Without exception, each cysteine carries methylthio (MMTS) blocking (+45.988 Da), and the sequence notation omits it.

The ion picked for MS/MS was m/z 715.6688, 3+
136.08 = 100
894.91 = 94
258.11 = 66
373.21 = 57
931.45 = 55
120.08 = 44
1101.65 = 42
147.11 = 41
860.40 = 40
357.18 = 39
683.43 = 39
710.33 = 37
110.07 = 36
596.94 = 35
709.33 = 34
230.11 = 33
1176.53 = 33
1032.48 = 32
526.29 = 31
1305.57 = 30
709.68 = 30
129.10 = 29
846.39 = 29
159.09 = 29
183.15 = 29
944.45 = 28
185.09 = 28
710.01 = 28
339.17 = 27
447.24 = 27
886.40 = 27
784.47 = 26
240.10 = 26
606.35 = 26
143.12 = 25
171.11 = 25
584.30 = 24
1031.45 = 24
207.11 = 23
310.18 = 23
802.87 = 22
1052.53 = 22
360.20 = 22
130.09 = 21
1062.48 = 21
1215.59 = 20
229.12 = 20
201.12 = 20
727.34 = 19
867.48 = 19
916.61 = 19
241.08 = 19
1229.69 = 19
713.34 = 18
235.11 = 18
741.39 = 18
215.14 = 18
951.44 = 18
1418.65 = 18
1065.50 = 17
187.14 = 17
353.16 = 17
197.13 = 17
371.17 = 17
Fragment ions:
immonium H: 110.07
immonium F: 120.08
y1-H2O: 129.10
y1-NH3: 130.09
immonium Y: 136.08
y1: 147.11
immonium W: 159.09
internal-PS: 185.09
internal-VP: 197.13
internal-EV-CO: 201.12
internal-EV: 229.12
a2: 230.11
b2-H2O: 240.10
b2-NH3: 241.08
b2: 258.11
y2: 310.18
b3-H2O: 339.17
internal-PSW-H2O: 353.16
b3: 357.18
internal-PSW: 371.17
y3: 447.24
y4: 584.30
y14^3+: 596.94
b6-H2O: 709.33
y5: 713.34
b6: 727.34
y12^2+: 802.87
y13^2+: 846.39
y6: 860.40
y14-NH3^2+: 886.40
y14^2+: 894.91
y7: 931.45
y15^2+: 944.45
b8-H2O: 951.44
y8: 1062.48
b9-H2O: 1065.50
y9: 1176.53
y10: 1305.57
y11: 1418.65
Best match: QEVPSWLENMAFEHHYK 99%
Modified residues: none; Calculated mass: 2143.9786 Da; Order not shown by the fragments: Q1-E2

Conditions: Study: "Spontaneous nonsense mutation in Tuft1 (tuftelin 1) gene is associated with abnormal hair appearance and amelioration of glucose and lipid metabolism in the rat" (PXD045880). The sample comes from Rattus norvegicus. The digest was prepared with trypsin. MS instrument: Orbitrap Exploris 480 | fragmentation: HCD.